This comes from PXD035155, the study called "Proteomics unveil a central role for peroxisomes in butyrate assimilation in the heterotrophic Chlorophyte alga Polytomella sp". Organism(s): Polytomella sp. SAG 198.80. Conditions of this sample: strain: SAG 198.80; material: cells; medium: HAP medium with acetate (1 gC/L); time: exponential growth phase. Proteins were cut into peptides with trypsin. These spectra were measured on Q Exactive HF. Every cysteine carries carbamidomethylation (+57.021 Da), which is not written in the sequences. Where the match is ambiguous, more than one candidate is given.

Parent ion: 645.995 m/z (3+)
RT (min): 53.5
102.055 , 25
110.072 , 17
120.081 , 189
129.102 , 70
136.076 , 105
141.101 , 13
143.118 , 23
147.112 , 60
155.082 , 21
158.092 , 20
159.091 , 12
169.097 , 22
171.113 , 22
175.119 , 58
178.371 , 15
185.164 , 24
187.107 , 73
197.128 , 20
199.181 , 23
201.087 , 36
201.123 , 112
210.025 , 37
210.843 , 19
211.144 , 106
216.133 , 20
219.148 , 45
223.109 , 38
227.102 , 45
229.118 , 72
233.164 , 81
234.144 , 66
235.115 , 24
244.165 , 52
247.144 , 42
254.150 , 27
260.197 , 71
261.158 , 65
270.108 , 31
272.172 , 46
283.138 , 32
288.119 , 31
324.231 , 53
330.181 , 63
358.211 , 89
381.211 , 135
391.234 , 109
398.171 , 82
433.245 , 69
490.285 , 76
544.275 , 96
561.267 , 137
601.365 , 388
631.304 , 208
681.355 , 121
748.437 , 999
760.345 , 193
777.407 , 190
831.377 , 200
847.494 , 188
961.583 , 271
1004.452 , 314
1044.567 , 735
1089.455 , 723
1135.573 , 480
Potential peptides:
1. KYVPLFVEEAESYFSK - high
PTMs: none; Elemental formula: C93H134N18O27; Bonds covered: 11 of 15; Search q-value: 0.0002; Protein: Sterol 14-demethylase (PPAR00522_LOCUS5680, A0A7S0UU60); Residues: 145-160; Precursor neutral mass: 1934.963 Da; Residues whose order the peaks leave open: K1-V3, P4-L5
Explained peaks: 147.112 -> y1 +K; 234.144 -> y2 +S; 381.211 -> y3 +F; 544.275 -> y4 +Y; 631.304 -> y5 +S; 760.345 -> y6 +E; 831.377 -> y7 +A; 1089.455 -> y9 +EE; 391.234 -> b3 +KYV; 601.365 -> b5 +PL; 748.437 -> b6 +F; 847.494 -> b7 +V; 129.102 -> y1-H2O; 216.133 -> y2-H2O; 197.128 -> internal-VP; 201.087 -> internal-EA; 201.123 -> internal-VE-CO; 211.144 -> internal-PL; 219.148 -> internal-FV-CO; 229.118 -> internal-VE; 233.164 -> internal-LF-CO; 247.144 -> internal-FV; 261.158 -> internal-LF; 270.108 -> internal-AES-H2O; 288.119 -> internal-AES; 358.211 -> internal-PLF; 398.171 -> internal-SYF; 102.055 -> imm(E); 120.081 -> imm(F); 136.076 -> imm(Y)